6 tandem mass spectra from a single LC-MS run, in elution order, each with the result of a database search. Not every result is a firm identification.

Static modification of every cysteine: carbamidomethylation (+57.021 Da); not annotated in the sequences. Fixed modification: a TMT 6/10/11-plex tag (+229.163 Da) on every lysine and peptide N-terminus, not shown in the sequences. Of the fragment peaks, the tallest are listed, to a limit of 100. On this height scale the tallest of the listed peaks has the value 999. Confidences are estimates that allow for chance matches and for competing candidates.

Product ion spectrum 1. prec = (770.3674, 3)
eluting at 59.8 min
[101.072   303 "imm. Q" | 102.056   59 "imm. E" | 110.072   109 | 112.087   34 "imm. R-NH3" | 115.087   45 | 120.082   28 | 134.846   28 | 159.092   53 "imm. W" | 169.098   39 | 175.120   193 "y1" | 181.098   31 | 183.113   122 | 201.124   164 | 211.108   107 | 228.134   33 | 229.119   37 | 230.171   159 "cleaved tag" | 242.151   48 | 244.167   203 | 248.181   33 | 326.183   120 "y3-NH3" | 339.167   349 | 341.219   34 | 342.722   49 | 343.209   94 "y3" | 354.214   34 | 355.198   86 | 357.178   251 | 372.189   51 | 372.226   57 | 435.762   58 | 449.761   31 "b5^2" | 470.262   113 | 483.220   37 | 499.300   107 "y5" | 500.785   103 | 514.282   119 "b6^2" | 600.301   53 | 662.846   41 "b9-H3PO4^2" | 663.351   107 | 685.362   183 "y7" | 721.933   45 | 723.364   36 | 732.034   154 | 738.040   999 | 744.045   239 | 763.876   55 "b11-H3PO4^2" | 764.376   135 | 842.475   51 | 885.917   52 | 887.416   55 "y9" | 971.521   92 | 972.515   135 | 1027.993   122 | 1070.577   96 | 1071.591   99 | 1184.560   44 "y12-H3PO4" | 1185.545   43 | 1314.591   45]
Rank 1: RPQTWEIS(+79.97)DSDGEGVPAR
Match confidence: fairly confident, 90%
Other contenders: none in contention
PTMs: phosphorylation on S8
Elemental formula: C92[13C]4H151N27[15N]O36P
Calculated monoisotopic mass: 2308.0688 Da
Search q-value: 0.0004
Order not fixed by the main ion series: R1-W5, I7-D9, S10-D11, G12-E13, G14-V15, P16-A17

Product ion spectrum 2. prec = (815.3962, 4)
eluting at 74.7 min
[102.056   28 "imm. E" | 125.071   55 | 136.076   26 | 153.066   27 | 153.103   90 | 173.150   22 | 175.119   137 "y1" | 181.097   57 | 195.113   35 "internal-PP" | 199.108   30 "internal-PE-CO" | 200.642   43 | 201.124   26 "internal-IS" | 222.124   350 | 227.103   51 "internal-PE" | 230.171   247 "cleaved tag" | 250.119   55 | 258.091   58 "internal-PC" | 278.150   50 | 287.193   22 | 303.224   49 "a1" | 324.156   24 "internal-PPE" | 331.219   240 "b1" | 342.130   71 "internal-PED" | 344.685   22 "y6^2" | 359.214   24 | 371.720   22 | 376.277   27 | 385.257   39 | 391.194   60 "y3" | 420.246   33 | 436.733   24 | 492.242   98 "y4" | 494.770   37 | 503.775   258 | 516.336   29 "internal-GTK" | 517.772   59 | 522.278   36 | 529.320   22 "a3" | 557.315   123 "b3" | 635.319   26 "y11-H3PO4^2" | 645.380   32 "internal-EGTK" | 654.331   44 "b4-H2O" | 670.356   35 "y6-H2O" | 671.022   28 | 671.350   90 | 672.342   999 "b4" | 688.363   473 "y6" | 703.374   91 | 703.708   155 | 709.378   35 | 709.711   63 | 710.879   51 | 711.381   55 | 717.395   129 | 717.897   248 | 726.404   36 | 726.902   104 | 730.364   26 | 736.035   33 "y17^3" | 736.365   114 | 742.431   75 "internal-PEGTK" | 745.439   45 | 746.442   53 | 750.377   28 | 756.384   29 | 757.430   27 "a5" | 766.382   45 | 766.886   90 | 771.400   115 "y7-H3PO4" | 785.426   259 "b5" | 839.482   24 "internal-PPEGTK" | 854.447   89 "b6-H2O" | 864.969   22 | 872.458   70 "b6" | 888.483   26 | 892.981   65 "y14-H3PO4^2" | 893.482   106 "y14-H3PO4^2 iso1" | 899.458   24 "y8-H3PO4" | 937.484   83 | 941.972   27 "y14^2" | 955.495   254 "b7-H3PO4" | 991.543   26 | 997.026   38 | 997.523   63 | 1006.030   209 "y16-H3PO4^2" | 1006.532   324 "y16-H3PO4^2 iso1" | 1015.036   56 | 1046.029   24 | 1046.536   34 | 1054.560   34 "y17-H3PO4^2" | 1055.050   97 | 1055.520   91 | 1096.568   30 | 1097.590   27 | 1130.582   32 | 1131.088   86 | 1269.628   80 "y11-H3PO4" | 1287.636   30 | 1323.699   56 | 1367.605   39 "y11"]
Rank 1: TPEDIST(+79.97)PPEGTKPCLQT(+79.97)PVTSER
Match confidence: confident, 98%
Other contenders: none in contention
PTMs: phosphorylation on T7 and phosphorylation on T18
Elemental formula: C127[13C]8H224N32[15N]2O52P2S
Calculated monoisotopic mass: 3257.5334 Da
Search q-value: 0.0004
Order not fixed by the main ion series: P2-E3, P8-E10, G11-K13, P14-T18, P19-V20, S22-E23

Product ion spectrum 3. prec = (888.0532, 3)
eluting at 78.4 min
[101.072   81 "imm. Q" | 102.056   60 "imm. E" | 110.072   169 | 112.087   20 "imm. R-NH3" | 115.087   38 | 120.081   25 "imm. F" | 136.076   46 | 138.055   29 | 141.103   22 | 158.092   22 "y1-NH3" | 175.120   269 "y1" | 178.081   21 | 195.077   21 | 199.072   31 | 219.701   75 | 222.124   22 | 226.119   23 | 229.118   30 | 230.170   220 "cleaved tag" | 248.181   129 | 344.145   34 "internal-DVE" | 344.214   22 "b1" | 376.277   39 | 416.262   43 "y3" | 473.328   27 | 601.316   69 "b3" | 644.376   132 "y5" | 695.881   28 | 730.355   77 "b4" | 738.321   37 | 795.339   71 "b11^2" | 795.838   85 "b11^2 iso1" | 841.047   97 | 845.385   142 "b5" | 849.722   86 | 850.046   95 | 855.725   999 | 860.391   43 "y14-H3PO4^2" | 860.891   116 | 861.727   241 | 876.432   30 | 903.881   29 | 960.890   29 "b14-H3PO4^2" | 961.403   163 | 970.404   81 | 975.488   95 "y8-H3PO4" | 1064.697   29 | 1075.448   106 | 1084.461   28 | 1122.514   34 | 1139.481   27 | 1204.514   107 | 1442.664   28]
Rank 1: NQEEDCTPRDDFS(+79.97)DVEQLR
Match confidence: fairly confident, 90%
Other contenders: none in contention
PTMs: phosphorylation on S13
Elemental formula: C102[13C]4H166N30[15N]O45PS
Calculated monoisotopic mass: 2661.1217 Da
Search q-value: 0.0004
Order not fixed by the main ion series: Q2-E3, C6-D11, F12-D14, V15-E16, Q17-L18

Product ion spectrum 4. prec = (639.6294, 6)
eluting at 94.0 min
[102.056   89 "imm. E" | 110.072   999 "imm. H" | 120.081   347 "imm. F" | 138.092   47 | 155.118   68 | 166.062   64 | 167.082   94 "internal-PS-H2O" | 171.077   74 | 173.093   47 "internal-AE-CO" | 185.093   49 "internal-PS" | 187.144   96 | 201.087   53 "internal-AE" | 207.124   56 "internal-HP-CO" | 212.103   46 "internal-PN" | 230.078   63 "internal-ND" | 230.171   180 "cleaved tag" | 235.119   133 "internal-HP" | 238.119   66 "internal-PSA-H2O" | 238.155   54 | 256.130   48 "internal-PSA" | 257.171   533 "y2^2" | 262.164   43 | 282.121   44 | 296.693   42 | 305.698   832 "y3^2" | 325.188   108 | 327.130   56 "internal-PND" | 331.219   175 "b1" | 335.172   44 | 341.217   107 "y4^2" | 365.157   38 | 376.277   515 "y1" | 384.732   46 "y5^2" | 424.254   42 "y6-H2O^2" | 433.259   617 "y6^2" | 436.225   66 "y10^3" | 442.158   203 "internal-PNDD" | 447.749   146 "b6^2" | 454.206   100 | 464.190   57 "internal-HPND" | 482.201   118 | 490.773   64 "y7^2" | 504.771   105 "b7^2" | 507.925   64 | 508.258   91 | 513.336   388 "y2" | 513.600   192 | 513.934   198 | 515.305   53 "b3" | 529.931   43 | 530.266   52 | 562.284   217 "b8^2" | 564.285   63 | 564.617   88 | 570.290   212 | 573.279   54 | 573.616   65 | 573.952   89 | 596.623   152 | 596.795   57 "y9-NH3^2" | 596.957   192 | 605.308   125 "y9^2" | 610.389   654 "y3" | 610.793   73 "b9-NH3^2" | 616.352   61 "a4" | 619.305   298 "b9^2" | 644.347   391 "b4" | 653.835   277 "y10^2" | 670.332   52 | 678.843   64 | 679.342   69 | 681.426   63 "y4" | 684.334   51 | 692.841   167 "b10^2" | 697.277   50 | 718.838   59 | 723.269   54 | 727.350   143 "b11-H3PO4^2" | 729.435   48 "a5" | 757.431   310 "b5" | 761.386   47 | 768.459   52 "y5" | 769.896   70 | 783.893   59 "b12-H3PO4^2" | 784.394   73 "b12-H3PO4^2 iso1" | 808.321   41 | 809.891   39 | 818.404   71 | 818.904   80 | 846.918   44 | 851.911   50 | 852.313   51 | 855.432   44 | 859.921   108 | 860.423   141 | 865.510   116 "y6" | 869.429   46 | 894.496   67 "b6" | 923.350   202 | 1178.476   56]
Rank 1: TPSELHNDNFS(+79.97)LSTIAEGS(+79.97)HPNDDPSAPHK
Match confidence: doubtful, 35%
Other contenders: TPSELHNDNFS(+79.97)LS(+79.97)TIAEGSHPNDDPSAPHK, doubtful, 35%; TPSELHNDNFS(+79.97)LST(+79.97)IAEGSHPNDDPSAPHK, doubtful, 30%
Localization is not certain.

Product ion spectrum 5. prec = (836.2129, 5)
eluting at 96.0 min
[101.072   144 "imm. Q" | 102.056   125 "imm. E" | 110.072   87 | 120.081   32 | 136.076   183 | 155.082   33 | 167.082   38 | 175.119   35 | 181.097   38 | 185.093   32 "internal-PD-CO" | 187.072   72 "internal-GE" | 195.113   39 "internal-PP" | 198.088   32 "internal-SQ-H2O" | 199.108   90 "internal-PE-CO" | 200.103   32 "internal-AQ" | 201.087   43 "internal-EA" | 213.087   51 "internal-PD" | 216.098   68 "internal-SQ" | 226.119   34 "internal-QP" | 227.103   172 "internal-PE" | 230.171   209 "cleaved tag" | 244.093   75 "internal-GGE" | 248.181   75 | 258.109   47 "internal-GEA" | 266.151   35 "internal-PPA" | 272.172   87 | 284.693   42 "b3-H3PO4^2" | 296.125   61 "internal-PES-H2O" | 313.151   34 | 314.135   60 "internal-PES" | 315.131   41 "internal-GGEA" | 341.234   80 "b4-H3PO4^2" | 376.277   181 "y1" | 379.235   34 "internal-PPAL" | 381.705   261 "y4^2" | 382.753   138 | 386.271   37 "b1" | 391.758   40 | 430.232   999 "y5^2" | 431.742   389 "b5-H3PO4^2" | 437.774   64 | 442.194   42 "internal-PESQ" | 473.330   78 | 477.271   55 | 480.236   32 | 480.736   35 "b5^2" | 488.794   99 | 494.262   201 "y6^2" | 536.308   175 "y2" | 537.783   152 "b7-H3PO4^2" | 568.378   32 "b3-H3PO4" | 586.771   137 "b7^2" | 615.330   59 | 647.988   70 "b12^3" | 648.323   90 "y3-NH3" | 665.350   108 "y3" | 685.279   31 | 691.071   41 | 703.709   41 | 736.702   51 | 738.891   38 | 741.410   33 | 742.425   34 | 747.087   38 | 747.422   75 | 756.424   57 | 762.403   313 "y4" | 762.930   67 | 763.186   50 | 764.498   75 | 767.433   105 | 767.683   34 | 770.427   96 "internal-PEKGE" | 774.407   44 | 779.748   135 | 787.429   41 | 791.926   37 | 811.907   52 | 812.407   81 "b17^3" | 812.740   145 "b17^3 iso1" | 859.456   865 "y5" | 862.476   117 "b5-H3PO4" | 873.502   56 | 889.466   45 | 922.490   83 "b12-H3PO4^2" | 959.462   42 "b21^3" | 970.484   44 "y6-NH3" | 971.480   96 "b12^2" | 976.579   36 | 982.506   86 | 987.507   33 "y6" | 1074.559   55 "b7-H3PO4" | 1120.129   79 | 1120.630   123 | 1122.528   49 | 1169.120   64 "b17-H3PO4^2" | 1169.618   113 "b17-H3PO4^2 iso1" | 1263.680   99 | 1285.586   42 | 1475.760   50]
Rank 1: RLS(+79.97)LT(+79.97)PDPEKGEPPALDPESQGGEAQPPECK
Match confidence: fairly confident, 90%
Other contenders: none in contention
PTMs: phosphorylation on S3 and phosphorylation on T5
Elemental formula: C165[13C]12H287N42[15N]3O64P2S
Calculated monoisotopic mass: 4176.0096 Da
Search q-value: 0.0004
Order not fixed by the main ion series: L2-T5, P6-D7, P8-E12, P13-D17, P18-Q21, G22-A25

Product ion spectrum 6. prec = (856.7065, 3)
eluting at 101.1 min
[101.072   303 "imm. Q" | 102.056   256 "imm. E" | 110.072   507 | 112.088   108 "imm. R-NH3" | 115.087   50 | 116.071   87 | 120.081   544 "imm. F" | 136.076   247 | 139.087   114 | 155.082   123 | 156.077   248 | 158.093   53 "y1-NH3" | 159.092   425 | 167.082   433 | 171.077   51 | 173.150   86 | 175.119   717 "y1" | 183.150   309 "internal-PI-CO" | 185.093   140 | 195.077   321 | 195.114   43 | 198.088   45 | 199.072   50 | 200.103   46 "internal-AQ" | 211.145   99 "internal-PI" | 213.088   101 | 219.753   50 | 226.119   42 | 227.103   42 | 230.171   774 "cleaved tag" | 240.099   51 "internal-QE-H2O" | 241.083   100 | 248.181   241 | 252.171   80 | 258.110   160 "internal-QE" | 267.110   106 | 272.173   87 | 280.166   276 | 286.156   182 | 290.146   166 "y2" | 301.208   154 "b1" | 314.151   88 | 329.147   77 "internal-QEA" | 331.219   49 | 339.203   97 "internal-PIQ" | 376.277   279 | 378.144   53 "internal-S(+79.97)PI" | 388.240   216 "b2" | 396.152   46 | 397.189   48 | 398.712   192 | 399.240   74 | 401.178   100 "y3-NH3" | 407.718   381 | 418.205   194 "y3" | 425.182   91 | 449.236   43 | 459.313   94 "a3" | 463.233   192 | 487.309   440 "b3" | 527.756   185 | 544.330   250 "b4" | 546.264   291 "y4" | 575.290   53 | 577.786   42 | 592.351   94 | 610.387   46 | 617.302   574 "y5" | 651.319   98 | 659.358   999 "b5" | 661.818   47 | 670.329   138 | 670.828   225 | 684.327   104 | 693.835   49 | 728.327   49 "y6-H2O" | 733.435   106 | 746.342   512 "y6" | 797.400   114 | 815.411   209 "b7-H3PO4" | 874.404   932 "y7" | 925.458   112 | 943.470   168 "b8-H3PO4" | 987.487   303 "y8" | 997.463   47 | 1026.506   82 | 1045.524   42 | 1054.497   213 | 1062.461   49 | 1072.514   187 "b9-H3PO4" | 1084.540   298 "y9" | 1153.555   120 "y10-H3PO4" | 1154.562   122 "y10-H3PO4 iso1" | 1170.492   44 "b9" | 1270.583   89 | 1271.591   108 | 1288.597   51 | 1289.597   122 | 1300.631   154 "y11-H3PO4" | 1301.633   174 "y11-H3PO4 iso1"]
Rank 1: ASVGDS(+79.97)SQEFS(+79.97)PIQEAQQDR
Match confidence: tentative, 55%
Other contenders: ASVGDSS(+79.97)QEFS(+79.97)PIQEAQQDR, tentative, 40%
Localization is not certain.

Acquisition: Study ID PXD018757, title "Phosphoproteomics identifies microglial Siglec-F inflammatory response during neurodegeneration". Sample organism: Mus musculus. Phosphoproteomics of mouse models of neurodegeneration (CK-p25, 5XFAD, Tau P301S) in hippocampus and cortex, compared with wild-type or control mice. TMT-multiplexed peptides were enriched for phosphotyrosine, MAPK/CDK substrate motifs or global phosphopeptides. The sample: method: TMT labelled, phosphopeptide enrichment, LC-MS/MS. The proteins had been digested by trypsin. Fragment ions were generated by HCD.